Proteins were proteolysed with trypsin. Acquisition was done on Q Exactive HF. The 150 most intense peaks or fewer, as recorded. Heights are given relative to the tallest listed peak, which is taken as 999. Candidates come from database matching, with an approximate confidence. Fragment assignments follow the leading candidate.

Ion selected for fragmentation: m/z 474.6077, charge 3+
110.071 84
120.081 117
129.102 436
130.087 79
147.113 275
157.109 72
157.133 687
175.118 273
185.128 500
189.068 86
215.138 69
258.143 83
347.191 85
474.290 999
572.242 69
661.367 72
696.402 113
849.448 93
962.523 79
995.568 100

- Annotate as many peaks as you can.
  147.11 -> y(1) +K | 347.19 -> y(3) +AE | 696.40 -> y(6) +HVL | 995.57 -> y(9) +NGK | 185.13 -> b(2) +LA | 129.10 -> y(1)-H2O | 130.09 -> y(1)-NH3 | 258.14 -> y(2)-H2O | 157.13 -> a(2) | 110.07 -> Imm-H

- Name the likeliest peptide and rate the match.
  LALENGKHVLAEK - 99%